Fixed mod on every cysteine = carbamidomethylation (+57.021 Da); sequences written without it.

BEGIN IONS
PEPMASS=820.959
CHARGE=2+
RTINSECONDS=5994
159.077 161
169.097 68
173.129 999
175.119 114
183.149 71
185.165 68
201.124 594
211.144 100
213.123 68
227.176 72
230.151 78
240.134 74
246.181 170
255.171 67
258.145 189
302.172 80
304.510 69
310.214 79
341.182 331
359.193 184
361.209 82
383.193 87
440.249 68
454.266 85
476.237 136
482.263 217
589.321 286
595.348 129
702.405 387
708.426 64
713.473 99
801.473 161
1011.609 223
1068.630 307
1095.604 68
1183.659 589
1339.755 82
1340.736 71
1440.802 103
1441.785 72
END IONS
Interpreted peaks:
246.181 → y2 +VK
361.209 → y3 +D
476.237 → y4 +D
589.321 → y5 +L
702.405 → y6 +I
801.473 → y7 +V
1011.609 → y9 +PL
1068.630 → y10 +G
1183.659 → y11 +N(deam)
1339.755 → y13 +GV
1440.802 → y14 +T
201.124 → b2 +TV
302.172 → b3 +T
359.193 → b4 +G
341.182 → b4-H2O
440.249 → b5-H2O
173.129 → a2
159.077 → int(TG)
183.149 → int(PL-CO)
211.144 → int(PL)
227.176 → int(IL)
240.134 → int(VTG-H2O)
258.145 → int(VTG)
310.214 → int(PLV)
383.193 → int(N(deam)GPL)
Sequence: TVTGVN(deam)GPLVILDDVK, almost certain
Modified residues: deamidation on N6 | Elemental formula: C73H125N17O25 | Theoretical neutral mass: 1639.9033 Da | Intensity explained: 81% | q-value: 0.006 | Order not shown by the fragments: T1-V2, P8-L9, V15-K16

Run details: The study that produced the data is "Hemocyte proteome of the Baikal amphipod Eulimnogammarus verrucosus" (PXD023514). Sample details: organism: Eulimnogammarus verrucosus; material: hemocytes. The proteins had been digested by trypsin. Spectra from Q Exactive.